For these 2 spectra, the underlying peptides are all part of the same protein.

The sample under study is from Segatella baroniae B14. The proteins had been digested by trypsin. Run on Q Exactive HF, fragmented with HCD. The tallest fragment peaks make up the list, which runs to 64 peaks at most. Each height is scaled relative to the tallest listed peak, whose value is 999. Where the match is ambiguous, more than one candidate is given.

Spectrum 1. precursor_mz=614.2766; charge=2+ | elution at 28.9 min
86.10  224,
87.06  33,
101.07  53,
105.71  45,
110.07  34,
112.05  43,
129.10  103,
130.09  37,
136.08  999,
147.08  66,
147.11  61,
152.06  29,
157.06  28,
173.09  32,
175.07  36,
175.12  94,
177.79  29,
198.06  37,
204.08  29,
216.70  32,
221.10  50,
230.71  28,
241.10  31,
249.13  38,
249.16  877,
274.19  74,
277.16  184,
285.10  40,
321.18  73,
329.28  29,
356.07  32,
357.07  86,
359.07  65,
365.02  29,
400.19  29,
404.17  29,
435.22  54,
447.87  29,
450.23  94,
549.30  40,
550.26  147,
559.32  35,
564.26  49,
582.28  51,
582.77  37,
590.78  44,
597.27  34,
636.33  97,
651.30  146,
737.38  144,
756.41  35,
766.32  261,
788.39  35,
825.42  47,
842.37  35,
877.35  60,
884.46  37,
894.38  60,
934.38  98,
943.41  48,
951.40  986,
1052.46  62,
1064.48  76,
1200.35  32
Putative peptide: YLGQDSENSSK (prob. 0.99)
Peak annotations:
- 86.10: L/I immonium
- 87.06: N immonium
- 101.07: Q immonium
- 129.10: y1-H2O
- 130.09: y1-NH3
- 136.08: Y immonium
- 147.08: internal SS-CO
- 147.11: y1
- 157.06: internal SS-H2O
- 175.07: internal SS
- 249.16: a2
- 277.16: b2
- 321.18: y3
- 435.22: y4
- 564.26: y5
- 651.30: y6
- 766.32: y7
- 877.35: y8-NH3
- 894.38: y8
- 934.38: y9-NH3
- 951.40: y9
- 1064.48: y10

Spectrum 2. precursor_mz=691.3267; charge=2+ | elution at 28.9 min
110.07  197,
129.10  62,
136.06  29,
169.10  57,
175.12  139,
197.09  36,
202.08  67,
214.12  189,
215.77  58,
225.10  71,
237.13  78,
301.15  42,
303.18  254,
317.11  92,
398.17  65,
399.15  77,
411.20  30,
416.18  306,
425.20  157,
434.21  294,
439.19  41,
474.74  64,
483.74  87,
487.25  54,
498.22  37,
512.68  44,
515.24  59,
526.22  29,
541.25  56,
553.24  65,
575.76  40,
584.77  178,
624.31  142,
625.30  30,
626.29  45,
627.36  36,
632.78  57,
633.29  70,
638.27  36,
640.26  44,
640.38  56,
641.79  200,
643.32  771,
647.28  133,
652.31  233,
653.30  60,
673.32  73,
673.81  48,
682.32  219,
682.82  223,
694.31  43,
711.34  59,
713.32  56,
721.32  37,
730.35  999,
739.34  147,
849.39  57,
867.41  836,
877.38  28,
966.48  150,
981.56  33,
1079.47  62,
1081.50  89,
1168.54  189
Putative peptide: VNSDVHSPNEQR (prob. 0.99)
Peak annotations:
- 110.07: H immonium
- 175.12: y1
- 197.09: b2-NH3
- 202.08: internal NS
- 214.12: b2
- 225.10: internal HS
- 237.13: internal VH
- 301.15: b3
- 303.18: y2
- 317.11: internal NSD
- 398.17: b4-H2O
- 399.15: b4-NH3
- 416.18: b4
- 425.20: y7-H2O^2
- 434.21: y7^2
- 439.19: internal SDVH
- 474.74: y8-H2O^2
- 483.74: y8^2
- 487.25: a5
- 498.22: b5-NH3
- 515.24: b5
- 541.25: y9^2
- 575.76: y10-H2O^2
- 584.77: y10^2
- 624.31: a6
- 625.30: y5-H2O
- 626.29: y5-NH3
- 632.78: y11-H2O^2
- 633.29: y11-NH3^2
- 641.79: y11^2
- 643.32: y5
- 652.31: b6
- 682.32: p-H2O^2
- 682.82: p-NH3^2
- 711.34: a7
- 713.32: y6-NH3
- 721.32: b7-H2O
- 730.35: y6
- 739.34: b7
- 849.39: y7-H2O
- 867.41: y7
- 966.48: y8
- 1079.47: b10
- 1081.50: y9
- 1168.54: y10

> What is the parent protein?
Endopeptidase PepO (pepO, D8DW82).

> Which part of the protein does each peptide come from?
YLGQDSENSSK (155-165), VNSDVHSPNEQR (631-642).

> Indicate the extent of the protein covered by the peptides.
They cover 23 of 676 residues (3%).